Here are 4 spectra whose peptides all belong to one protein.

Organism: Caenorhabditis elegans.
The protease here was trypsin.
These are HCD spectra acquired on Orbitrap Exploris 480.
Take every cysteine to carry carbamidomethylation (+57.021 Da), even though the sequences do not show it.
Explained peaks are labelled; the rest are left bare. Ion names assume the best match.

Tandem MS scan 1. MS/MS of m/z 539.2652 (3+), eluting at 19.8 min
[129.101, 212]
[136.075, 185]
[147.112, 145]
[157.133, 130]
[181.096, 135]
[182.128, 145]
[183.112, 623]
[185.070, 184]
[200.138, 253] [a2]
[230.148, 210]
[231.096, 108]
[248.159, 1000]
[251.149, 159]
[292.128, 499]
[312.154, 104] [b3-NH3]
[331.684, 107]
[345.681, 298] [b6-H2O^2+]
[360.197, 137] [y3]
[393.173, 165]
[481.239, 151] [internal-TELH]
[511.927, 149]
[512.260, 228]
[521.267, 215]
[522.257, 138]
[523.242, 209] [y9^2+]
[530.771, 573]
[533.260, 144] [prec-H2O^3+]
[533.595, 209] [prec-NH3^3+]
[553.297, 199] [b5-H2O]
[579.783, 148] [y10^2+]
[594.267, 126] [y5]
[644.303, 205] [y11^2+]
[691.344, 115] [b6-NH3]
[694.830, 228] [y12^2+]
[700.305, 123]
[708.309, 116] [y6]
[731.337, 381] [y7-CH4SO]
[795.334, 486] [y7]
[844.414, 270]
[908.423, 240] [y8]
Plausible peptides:
  QVTELHISNSM(ox)NAR	99%

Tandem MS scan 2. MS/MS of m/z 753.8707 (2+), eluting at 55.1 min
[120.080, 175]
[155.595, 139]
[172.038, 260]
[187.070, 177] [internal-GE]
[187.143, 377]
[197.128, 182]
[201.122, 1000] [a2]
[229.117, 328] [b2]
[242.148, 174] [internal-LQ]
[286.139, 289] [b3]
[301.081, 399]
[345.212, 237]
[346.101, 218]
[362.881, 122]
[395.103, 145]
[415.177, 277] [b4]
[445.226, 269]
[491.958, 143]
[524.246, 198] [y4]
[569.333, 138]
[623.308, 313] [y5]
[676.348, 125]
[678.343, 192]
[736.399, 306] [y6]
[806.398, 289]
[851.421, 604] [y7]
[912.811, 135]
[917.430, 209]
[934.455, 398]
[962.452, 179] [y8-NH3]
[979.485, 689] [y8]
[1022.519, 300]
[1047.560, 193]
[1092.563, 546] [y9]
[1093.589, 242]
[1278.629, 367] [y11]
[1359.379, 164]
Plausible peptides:
  DIGELQDLVEGYR	90%

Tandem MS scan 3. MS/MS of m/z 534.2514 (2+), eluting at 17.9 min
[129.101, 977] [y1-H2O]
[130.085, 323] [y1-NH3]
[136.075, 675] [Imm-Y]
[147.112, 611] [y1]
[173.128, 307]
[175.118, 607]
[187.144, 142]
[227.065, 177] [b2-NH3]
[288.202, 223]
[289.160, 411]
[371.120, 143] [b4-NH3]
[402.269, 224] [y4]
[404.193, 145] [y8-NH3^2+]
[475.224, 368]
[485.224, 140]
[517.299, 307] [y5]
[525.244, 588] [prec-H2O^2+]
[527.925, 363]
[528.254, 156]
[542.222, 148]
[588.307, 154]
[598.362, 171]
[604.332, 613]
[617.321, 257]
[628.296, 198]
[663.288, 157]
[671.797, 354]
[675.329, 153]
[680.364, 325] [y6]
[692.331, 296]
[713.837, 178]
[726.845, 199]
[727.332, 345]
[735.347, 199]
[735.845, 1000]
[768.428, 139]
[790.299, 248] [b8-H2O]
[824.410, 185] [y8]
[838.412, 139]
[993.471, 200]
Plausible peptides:
  QDGSYDAAIK	99%

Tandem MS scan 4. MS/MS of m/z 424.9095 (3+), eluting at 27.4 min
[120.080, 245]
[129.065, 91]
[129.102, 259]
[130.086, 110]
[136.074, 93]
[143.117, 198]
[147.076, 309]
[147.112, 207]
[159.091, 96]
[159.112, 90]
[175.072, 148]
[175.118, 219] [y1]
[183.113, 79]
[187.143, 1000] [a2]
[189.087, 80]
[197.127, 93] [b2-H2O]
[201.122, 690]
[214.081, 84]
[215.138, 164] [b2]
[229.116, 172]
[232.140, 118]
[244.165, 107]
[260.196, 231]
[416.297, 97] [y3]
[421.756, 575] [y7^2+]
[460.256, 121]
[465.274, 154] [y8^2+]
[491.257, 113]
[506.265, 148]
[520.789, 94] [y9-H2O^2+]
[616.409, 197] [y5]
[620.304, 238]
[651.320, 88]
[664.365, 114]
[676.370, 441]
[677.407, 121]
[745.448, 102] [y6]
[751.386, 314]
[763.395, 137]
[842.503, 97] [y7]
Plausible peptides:
  TIESPETVLKR	99%

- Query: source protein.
  PH domain-containing protein (tbc-2, Q23419).

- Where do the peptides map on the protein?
  TIESPETVLKR (225-235), QVTELHISNSMNAR (340-353), DIGELQDLVEGYR (454-466), QDGSYDAAIK (672-681).

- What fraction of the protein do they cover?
  That is 48 of 908 residues, so 5%.